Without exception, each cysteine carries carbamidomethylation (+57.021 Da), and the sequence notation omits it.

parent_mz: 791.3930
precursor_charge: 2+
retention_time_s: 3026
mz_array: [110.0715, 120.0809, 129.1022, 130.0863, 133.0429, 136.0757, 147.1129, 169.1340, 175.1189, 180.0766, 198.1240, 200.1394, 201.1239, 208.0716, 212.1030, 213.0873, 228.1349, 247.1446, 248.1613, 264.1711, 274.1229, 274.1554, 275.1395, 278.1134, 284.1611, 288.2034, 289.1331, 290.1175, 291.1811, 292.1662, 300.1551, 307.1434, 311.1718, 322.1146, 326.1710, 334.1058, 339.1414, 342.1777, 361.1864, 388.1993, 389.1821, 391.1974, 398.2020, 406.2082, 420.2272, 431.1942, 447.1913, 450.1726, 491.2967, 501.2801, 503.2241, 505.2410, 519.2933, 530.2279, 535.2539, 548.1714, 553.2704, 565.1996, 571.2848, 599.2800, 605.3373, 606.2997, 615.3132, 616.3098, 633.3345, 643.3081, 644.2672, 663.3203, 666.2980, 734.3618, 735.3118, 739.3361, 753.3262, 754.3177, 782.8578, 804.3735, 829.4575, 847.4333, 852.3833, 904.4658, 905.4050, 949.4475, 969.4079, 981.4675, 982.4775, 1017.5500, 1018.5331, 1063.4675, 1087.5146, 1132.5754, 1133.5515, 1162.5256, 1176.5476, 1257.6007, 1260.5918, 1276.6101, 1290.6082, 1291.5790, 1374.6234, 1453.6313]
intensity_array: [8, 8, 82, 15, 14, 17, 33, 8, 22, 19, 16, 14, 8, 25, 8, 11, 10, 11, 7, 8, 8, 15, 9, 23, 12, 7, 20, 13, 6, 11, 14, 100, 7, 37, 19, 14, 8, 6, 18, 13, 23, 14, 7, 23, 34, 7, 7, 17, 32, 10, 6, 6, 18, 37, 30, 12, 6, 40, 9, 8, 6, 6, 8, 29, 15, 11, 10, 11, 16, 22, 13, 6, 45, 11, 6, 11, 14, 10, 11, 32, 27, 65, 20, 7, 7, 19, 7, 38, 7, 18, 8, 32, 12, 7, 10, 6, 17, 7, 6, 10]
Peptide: KYNINPVSMDICK
Estimated probability: 99%
Chemical formula: C68H112N18O21S2
Calculated monoisotopic mass: 1580.7691 Da
Share of listed intensity explained: 52%
Source protein: Alpha-aminoadipic semialdehyde synthase, mitochondrial (AASS, Q9UDR5)
Precursor neutral mass: 1580.771 Da
Residues whose order the peaks leave open: K1-Y2, P6-V7
Annotated peaks: y1-H2O = 129.1022 | y1-NH3 = 130.0863 | imm. C(cam) = 133.0429 | imm. Y = 136.0757 | y1 = 147.1129 | a2 = 264.1711 | b2-H2O = 274.1554 | b2-NH3 = 275.1395 | PVS internal = 284.1611 | y2-H2O = 289.1331 | y2-NH3 = 290.1175 | b2 = 292.1662 | y2 = 307.1434 | NPV internal = 311.1718 | SMD internal = 334.1058 | NIN internal = 342.1777 | b3-H2O = 388.1993 | b3-NH3 = 389.1821 | YNI internal = 391.1974 | NPVS internal = 398.2020 | b3 = 406.2082 | y3 = 420.2272 | SMDI internal = 447.1913 | a4 = 491.2967 | b4-H2O = 501.2801 | YNIN internal = 505.2410 | b4 = 519.2933 | PVSMD internal = 530.2279 | y4 = 535.2539 | a5 = 605.3373 | b5-NH3 = 616.3098 | b5 = 633.3345 | PVSMDI internal = 643.3081 | y5 = 666.2980 | y6-H2O = 735.3118 | y6 = 753.3262 | b7 = 829.4575 | y8 = 949.4475 | y11 = 1290.6082

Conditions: The sample was prepared from Homo sapiens. Recorded for this sample: clinical group: histologically normal; time: adult; material: ovary; extract: basic reversed-phase peptide fractionation; method: basic reversed-phase fractionation, LTQ Orbitrap Elite; fraction: 12. Protein digestion was performed with trypsin. MS2 fragmentation method: HCD.